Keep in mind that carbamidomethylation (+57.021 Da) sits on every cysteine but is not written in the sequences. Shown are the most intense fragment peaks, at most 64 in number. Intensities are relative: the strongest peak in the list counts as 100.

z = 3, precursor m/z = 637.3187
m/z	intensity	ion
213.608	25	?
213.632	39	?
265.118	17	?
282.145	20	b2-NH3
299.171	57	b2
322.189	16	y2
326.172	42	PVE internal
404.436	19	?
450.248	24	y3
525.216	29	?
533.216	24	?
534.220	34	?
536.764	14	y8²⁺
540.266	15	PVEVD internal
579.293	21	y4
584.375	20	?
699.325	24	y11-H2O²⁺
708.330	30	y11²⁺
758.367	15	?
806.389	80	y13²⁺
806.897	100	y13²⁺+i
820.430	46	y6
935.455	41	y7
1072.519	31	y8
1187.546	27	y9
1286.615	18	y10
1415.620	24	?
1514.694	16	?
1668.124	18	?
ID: K(+42.01)QPVEVDHDQLEQFR
Chance of being right: 95%
Alternatives: none
Modified residues: acetylation on K1
Theoretical neutral mass: 1908.9330 Da
Precursor mass error: +0.7 ppm
Share of listed intensity explained: 68%
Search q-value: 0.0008
Source protein: Carbonic anhydrase 5B, mitochondrial (CA5B, Q9Y2D0)
Protein positions: 249-263

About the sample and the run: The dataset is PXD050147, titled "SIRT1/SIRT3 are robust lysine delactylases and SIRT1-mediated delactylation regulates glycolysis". The sample analysed here came from Homo sapiens. Recorded for this sample: strain: HepG2; material: cells; health: hepatoblastoma; genotype: wild type; extract: lysine acetylation peptide enrichment (pan anti-Kac). Protein cleavage by trypsin. Instrument: Q Exactive HF (fragmentation by HCD).